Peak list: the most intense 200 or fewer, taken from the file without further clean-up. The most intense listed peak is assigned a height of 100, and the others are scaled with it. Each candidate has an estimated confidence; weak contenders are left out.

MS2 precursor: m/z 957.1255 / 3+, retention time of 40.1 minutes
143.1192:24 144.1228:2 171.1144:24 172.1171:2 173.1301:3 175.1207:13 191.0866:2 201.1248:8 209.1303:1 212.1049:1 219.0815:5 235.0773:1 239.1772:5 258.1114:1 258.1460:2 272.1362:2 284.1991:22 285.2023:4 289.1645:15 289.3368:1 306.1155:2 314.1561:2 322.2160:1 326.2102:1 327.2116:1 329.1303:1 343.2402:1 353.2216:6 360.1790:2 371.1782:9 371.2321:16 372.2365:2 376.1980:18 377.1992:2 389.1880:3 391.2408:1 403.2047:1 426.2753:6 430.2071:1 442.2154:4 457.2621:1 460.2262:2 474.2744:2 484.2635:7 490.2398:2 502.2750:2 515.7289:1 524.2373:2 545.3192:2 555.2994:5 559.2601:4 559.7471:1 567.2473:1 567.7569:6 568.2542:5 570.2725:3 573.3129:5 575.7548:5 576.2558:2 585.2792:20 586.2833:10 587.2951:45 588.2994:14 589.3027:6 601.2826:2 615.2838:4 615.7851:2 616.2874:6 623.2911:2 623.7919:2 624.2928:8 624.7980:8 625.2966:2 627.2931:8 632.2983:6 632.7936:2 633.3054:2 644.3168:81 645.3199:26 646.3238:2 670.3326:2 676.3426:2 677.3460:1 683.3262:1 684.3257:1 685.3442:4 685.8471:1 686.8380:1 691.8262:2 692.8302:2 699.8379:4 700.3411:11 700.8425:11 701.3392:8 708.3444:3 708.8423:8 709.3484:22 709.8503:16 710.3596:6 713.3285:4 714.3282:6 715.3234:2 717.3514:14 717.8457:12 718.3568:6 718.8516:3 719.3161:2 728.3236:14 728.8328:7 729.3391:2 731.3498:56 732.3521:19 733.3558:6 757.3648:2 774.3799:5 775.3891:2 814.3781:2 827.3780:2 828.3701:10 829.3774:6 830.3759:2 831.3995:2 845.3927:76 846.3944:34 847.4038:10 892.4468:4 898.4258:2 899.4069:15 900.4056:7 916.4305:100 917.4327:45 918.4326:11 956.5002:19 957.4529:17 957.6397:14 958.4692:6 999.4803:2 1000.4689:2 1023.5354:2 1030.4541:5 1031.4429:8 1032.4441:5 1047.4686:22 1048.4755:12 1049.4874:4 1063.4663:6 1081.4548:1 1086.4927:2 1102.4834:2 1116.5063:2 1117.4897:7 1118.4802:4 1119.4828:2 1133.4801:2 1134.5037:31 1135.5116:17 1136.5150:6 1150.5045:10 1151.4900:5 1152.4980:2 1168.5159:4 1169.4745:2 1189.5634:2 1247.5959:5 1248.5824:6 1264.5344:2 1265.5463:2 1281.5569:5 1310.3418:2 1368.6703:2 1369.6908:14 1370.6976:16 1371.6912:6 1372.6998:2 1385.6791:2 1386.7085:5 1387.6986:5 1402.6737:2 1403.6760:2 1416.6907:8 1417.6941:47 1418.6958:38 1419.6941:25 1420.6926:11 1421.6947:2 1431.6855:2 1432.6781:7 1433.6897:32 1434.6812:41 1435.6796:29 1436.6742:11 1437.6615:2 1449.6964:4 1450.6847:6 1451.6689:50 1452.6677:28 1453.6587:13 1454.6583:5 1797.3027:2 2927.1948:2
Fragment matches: y1 = 175.1207, y2 = 289.1645, y3 = 376.1980, y4 = 490.2398, y5 = 587.2951, y6 = 644.3168, y7 = 731.3498, y8 = 845.3927, y9 = 916.4305, y10 = 1047.4686, y10++ = 524.2373, y11 = 1134.5037, y11++ = 567.7569, y12 = 1247.5959, y12++ = 624.2928, y14 = 1417.6941, y14++ = 709.3484, y2-NH3 = 272.1362, y5-NH3 = 570.2725, y6-NH3 = 627.2931, y7-NH3 = 714.3282, y8-H2O = 827.3780, y8-NH3 = 828.3701, y9-H2O = 898.4258, y9-NH3 = 899.4069, y10-NH3 = 1030.4541, y10-NH3++ = 515.7289, y11-H2O = 1116.5063, y11-NH3 = 1117.4897, y14-H2O++ = 700.3411, y14-NH3++ = 700.8425, GI-CO internal = 143.1192, GI internal = 171.1144, LS-CO internal = 173.1301, SM-CO internal = 191.0866, LS internal = 201.1248, PN internal = 212.1049, SM internal = 219.0815, GIL internal = 284.1991, GILS internal = 371.2321, LSMA internal = 403.2047, GI-CO internal isotope = 144.1228, GI internal isotope = 172.1171, GIL internal isotope = 285.2023, GILS internal isotope = 372.2365, y3 isotope = 377.1992, y11++ isotope = 568.2542, y5 isotope = 588.2994, y5 2nd isotope = 589.3027, y12++ isotope = 624.7980, y12++ 2nd isotope = 625.2966, y6 isotope = 645.3199, y6 2nd isotope = 646.3238, y14-NH3++ isotope = 701.3392, y14++ isotope = 709.8503, y7 isotope = 732.3521, y7 2nd isotope = 733.3558, y8-NH3 isotope = 829.3774, y8-NH3 2nd isotope = 830.3759, y8 isotope = 846.3944, y8 2nd isotope = 847.4038, y9-NH3 isotope = 900.4056, y9 isotope = 917.4327, y9 2nd isotope = 918.4326, y10 isotope = 1048.4755, y10 2nd isotope = 1049.4874, y11 isotope = 1135.5116, y11 2nd isotope = 1136.5150, y14 isotope = 1418.6958, y14 2nd isotope = 1419.6941, y14 3rd isotope = 1420.6926
Proposed peptide: [Acetyl]-DEFRPNLSHTGRGILSMANSGPNSNR
How sure: 90%
Could also be: -
Modified residues: acetylation on the N-terminus; Chemical formula: C118H189N41O41S; Monoisotopic mass: 2868.3685 Da; Backbone bonds with an ion: 13 of 25; Organism: Homo sapiens

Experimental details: Sample: Homo sapiens. The proteins had been digested by trypsin. Precursor fragmentation: HCD.